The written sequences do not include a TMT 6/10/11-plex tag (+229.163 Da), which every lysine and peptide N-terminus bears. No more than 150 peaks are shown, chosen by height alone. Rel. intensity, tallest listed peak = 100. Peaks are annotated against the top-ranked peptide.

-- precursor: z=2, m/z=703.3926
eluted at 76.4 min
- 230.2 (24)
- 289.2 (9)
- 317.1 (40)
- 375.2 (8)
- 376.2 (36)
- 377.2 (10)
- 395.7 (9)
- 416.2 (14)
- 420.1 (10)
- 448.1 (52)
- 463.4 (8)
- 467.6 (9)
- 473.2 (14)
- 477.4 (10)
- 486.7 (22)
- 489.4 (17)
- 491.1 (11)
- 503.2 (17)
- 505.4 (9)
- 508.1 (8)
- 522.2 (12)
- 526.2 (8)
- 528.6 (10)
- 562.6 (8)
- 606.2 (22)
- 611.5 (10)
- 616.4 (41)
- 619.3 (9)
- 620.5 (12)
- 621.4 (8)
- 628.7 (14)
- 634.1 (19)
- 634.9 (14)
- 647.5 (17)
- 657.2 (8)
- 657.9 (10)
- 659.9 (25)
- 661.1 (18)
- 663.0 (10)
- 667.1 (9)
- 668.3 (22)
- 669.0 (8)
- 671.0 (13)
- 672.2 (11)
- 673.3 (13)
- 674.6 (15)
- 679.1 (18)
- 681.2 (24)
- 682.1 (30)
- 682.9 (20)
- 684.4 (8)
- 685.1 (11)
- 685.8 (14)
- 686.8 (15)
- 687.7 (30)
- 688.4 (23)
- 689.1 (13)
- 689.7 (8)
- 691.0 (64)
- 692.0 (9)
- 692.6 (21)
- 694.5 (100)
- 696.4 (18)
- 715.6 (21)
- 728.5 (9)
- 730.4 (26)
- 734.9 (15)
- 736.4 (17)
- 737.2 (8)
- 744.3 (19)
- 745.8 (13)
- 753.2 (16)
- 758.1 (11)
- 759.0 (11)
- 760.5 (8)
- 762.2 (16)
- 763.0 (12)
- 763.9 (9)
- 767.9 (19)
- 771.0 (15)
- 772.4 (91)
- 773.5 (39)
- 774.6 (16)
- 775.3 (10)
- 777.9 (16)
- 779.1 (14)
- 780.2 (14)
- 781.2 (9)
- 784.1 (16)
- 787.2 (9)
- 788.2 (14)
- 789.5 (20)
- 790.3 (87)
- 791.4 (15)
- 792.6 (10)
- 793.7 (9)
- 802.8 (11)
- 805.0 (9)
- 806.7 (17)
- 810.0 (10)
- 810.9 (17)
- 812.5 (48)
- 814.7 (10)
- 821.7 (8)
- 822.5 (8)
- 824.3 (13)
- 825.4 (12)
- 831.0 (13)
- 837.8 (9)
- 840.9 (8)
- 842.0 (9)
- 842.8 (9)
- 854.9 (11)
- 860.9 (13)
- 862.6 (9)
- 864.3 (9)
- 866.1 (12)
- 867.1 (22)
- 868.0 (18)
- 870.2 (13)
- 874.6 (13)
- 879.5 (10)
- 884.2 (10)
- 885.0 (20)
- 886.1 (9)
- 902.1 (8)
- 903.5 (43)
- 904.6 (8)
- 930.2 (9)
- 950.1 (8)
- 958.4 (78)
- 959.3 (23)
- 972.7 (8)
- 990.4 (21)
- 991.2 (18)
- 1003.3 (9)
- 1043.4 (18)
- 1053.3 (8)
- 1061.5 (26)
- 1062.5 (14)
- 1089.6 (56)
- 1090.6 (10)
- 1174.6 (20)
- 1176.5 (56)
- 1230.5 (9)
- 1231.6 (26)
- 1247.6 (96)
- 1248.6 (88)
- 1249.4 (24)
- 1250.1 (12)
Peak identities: 416.2 [y4], 503.2 [y5], 616.4 [y6], 772.4 [y8], 958.4 [y9], 1089.6 [y10], 317.1 [b1], 448.1 [b2], 790.3 [b5], 903.5 [b6], 990.4 [b7], 1061.5 [b8], 1174.6 [b9], 1231.6 [b10], 673.3 [b4-H2O], 289.2 [a1], 420.1 [a2], 606.2 [a3], 694.5 [p-H2O++], 773.5 [y8 isotope], 791.4 [b5 isotope], 904.6 [b6 isotope], 959.3 [y9 isotope], 1062.5 [b8 isotope], 1090.6 [y10 isotope]
Peptide: SMWGVLSALGR (confidence 99%)
Explained intensity: 31%
Bond coverage: 9 of 10
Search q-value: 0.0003
Stretches of unproven order: G4-V5

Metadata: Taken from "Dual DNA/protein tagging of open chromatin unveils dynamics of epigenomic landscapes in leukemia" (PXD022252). Material from Homo sapiens was analysed. Experimental condition: material: nuclear lysate; extract: streptavidin enrichment of biotin-tagged chromatin proteins. Digestion protease: trypsin. Run on LTQ Orbitrap, fragmented with CID. The fragment scans are low resolution (about ±0.5 m/z).